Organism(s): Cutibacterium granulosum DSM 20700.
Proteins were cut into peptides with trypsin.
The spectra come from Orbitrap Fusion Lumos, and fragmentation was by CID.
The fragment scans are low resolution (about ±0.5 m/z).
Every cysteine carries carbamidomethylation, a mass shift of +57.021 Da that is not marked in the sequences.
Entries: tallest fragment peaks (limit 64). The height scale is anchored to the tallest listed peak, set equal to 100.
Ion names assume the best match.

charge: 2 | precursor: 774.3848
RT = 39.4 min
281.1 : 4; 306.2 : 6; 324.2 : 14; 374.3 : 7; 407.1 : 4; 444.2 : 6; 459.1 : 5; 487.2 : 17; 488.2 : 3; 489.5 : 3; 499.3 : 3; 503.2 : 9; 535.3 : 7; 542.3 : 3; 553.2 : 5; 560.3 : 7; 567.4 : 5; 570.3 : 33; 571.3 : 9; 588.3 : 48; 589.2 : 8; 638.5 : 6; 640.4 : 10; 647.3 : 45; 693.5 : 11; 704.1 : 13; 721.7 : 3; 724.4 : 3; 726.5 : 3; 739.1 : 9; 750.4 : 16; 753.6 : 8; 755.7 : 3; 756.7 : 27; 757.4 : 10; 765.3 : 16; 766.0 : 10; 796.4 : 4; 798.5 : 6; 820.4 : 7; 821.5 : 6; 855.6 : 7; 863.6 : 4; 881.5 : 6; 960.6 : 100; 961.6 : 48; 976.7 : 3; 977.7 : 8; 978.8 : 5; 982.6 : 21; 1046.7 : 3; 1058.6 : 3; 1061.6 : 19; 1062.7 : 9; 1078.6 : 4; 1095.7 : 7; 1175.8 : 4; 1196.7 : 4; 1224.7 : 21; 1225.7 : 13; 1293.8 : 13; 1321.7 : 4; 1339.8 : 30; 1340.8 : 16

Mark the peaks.
y5 (535.3), y7 +GT (693.5), y8 +G (750.4), y9 +L (863.6), y10 +P (960.6), y11 +T (1061.6), y12 +Y (1224.7), y13 +D (1339.8), y14^2+ +H (739.1), b3 +AHD (324.2), b4 +Y (487.2), b5 +T (588.3), b7 +PL (798.5), b8 +G (855.6), y13-H2O (1321.7), b3-H2O (306.2), b5-H2O (570.3), a5 (560.3), prec-H2O^2+ (765.3), b4 M+1 (488.2), b5-H2O M+1 (571.3), b5 M+1 (589.2), y10 M+1 (961.6), y11 M+1 (1062.7), y12 M+1 (1225.7), y13 M+1 (1340.8)

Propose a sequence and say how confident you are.
1. AHDYTPLGGTGFGVR - 0.99

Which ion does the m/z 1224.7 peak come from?
At m/z 1224.7 the ion is y12, which denotes the last 12 residues (YTPLGGTGFGVR), charge 1+.

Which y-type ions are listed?
y5, y7, y8, y9, y10, y11, y12, y13 and y14.

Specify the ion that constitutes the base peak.
The signal at m/z 960.6 is annotated y10: the last 10 residues (PLGGTGFGVR), charge 1+.